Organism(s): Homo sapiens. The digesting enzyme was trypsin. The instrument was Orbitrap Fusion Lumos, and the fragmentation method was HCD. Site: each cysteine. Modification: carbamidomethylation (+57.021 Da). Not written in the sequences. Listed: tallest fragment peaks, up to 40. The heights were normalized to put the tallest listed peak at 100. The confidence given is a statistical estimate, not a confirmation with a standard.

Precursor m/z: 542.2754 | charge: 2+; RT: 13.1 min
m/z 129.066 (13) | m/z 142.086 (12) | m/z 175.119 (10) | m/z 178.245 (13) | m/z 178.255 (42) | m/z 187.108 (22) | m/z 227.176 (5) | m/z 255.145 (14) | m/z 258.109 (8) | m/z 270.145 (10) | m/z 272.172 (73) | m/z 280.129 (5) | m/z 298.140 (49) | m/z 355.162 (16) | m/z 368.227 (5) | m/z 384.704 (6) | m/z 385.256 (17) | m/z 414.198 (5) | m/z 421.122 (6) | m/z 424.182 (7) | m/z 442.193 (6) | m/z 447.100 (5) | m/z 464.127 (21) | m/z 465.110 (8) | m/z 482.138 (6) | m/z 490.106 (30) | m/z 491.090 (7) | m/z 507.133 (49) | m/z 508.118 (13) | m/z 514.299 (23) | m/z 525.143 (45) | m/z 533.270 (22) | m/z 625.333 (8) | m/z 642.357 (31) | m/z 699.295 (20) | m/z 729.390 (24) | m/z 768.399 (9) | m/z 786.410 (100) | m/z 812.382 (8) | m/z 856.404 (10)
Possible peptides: no peptide assigned
Precursor neutral mass: 1082.536 Da